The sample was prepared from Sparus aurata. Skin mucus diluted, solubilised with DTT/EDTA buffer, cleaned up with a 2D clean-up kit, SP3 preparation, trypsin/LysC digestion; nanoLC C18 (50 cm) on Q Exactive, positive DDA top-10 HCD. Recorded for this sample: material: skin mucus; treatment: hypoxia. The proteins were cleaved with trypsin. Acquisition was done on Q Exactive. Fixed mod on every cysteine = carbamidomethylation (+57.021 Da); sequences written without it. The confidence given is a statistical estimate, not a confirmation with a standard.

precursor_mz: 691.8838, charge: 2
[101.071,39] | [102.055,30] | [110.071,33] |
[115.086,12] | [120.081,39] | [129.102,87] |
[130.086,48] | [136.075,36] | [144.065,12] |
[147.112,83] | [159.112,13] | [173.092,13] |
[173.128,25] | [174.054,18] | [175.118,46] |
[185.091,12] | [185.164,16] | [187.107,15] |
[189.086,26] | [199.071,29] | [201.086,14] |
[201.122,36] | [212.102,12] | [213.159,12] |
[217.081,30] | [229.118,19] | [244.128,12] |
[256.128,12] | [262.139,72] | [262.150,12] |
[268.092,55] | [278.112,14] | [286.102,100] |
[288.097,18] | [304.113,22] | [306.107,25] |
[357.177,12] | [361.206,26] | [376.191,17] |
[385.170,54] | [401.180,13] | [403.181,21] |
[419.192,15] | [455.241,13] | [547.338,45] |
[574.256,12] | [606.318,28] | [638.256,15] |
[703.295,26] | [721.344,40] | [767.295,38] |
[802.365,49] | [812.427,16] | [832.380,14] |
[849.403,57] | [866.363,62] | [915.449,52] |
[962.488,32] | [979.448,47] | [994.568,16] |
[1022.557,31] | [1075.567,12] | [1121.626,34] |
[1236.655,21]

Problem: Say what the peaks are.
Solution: 129.102 is y1-H2O, 130.086 is y1-NH3, 147.112 is y1, 244.128 is y2-H2O, 262.139 is y2, 361.206 is y3, 455.241 is b9++, 547.338 is y10++, 812.427 is b8, 994.568 is a10, 1022.557 is b10, 1121.626 is b11, 1236.655 is b12

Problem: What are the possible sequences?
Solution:
1. SSDGPVRLPIVDK | 99%
Likely co-fragmented peptide: DTSVIVEM[Oxidation]DNSR, 2+, precursor 691.31. Ions: 175.118 is y1, 217.081 is b2, 262.150 is y2, 304.113 is b3, 376.191 is y3, 403.181 is b4, 638.256 is y5, 767.295 is y6, 866.363 is y7, 979.448 is y8